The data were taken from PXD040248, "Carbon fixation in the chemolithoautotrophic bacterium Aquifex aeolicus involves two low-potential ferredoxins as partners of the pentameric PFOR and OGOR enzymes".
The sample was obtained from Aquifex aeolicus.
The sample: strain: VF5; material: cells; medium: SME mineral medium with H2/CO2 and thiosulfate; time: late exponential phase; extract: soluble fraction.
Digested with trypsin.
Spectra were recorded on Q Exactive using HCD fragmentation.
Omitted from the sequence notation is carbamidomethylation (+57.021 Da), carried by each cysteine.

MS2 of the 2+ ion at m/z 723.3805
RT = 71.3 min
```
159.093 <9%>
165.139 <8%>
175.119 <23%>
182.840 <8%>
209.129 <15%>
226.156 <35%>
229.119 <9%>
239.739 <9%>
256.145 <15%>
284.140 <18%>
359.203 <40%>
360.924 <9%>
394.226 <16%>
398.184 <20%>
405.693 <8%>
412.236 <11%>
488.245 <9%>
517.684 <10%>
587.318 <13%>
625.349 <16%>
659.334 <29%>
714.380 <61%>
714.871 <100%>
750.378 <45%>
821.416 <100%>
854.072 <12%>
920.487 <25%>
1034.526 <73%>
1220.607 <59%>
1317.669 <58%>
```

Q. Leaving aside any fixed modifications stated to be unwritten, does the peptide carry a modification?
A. None.

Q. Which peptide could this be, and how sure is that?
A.
* KPWNVAYVEPSR: 99%

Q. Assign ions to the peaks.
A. {"W immonium": 159.093, "y1": 175.119, "b2-NH3": 209.129, "b2": 226.156, "int. VE": 229.119, "int. PW-CO": 256.145, "int. PW": 284.140, "y3": 359.203, "b3-H2O": 394.226, "int. PWN": 398.184, "b3": 412.236, "y4": 488.245, "y5": 587.318, "b5": 625.349, "y11++": 659.334, "precursor-H2O++": 714.380, "precursor-NH3++": 714.871, "y6": 750.378, "y7": 821.416, "y8": 920.487, "y9": 1034.526, "y10": 1220.607, "y11": 1317.669}

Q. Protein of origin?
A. Glycine--tRNA ligase alpha subunit (glyQ, O67081), residues 46 to 57.